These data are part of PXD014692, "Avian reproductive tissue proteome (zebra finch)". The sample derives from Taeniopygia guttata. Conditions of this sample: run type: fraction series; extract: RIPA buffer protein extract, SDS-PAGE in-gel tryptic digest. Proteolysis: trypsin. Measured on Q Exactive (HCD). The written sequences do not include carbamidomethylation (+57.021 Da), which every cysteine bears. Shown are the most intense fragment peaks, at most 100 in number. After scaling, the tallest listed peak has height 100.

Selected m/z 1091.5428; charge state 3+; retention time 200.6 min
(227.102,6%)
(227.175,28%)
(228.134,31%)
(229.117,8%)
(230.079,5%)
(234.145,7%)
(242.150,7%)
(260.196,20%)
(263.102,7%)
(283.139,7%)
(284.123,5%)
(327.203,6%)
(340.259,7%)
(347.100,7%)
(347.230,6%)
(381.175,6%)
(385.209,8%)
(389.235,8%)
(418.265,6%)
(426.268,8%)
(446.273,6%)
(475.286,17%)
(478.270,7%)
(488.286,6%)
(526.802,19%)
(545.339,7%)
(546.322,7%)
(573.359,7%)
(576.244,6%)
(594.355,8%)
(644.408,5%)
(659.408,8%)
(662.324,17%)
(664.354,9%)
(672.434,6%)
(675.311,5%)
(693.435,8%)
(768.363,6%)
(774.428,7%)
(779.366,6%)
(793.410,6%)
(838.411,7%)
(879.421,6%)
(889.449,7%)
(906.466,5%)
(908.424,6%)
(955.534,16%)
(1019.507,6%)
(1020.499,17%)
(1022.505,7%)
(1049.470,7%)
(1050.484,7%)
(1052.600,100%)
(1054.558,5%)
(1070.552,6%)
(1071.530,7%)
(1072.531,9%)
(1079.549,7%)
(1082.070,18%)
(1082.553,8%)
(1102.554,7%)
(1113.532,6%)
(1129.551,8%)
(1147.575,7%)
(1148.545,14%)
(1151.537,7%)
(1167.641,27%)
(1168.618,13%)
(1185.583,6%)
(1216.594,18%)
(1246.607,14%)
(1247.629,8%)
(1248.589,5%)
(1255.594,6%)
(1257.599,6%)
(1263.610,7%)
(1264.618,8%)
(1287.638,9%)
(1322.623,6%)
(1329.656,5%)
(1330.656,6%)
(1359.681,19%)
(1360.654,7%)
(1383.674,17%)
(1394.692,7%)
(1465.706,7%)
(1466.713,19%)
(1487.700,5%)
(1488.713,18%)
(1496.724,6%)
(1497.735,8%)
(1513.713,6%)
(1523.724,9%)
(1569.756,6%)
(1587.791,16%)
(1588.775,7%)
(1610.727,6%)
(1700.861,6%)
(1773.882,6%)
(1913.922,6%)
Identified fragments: y2 (260.196); internal PAD (284.123); internal CGE (347.100); internal DPPA (381.175); b4 (385.209); y3 (389.235); y9 2+ (478.270); y10 2+ (526.802); y5 (573.359); y6 (672.434); b9-NH3 (908.424); y9 (955.534); y10 (1052.600); b10 (1072.531); b11 (1129.551); y11 (1167.641); y25-NH3 2+ (1322.623); b13 (1329.656); b13 isotope (1330.656); y13 (1383.674); y15 (1569.756)
Peptide call: GIVDLNPESFGISLTCGESEDPPADVAIELK
Reliability: 90%
Elemental formula: C142H226N34O52S; Calculated mass: 3271.5806 Da; Mass error: +7.9 ppm; Matched intensity: 30%; Bond coverage: 13 of 30; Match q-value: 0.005; Protein match: Galectin (LGALSL, A0A674H9T4); Position in protein: 57-87; Organism: Taeniopygia guttata; Precursor neutral mass: 3271.607 Da; Peptide ends: one end was not made by the enzyme